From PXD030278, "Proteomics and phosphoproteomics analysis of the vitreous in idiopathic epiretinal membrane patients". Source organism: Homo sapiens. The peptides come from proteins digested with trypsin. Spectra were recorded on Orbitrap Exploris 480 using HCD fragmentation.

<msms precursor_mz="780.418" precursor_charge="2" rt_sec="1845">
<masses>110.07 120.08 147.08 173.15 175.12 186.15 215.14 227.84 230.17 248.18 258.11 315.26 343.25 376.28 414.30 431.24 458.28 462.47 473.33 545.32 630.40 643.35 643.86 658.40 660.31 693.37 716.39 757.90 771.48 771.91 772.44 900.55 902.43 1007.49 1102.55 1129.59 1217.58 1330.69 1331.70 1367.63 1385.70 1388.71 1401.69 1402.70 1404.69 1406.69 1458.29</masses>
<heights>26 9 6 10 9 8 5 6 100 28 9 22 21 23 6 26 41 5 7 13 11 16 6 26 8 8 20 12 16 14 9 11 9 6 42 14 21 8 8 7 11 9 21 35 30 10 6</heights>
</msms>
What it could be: {"[+229.1629]-IDSLLENDRQQ": "99%"}
Modified residues: a TMT 6/10/11-plex tag on the N-terminus
Monoisotopic mass: 1558.8154 Da
Backbone bonds with an ion: 9 of 10
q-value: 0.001
From protein: Clusterin (CLU, P10909)
Taxon: Homo sapiens
Neutral mass: 1558.821 Da
Order not fixed by the main ion series: N7-D8
Annotated peaks: 147.08 y(1); 431.24 y(3); 660.31 y(5); 902.43 y(7); 1102.55 y(9); 1217.58 y(10); 343.25 b(1); 458.28 b(2); 545.32 b(3); 658.40 b(4); 771.48 b(5); 1129.59 b(8); 643.35 b(9)²⁺; 258.11 y(2)-NH3; 315.26 a(1); 630.40 a(4); 771.91 precursor-NH3²⁺; 230.17 intact tag